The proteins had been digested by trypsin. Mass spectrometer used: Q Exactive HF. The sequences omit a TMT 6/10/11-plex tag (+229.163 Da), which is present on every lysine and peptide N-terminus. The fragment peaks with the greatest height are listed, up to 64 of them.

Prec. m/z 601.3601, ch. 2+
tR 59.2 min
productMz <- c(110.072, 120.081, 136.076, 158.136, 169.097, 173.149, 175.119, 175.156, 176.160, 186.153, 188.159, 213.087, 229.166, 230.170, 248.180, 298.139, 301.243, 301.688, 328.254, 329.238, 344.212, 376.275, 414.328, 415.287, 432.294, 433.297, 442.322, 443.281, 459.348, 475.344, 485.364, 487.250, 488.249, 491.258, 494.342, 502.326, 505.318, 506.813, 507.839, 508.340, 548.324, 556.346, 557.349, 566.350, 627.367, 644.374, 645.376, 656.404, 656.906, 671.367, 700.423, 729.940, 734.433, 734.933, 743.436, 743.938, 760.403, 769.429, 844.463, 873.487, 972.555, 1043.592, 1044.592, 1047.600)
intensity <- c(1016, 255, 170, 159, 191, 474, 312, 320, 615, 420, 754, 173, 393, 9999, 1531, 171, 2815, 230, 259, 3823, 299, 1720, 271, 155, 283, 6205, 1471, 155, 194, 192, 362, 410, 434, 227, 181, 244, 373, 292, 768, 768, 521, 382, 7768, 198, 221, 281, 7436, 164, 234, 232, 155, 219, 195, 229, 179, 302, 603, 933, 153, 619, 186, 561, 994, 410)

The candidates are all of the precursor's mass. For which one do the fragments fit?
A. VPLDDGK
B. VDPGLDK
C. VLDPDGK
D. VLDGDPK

The answer is C. Looking at matched b and y ions, we get 6 for A, 3 for B, 10 for C and 7 for D.

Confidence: 99%
Interpreted peaks: {"213.087": "internal DP", "230.170": "intact tag", "301.243": "a1", "329.238": "b1", "376.275": "y1", "414.328": "a2", "415.287": "y2-H2O", "433.297": "y2", "442.322": "b2", "548.324": "y3", "557.349": "b3", "627.367": "y4-H2O", "645.376": "y4", "760.403": "y5", "769.429": "b5", "873.487": "y6"}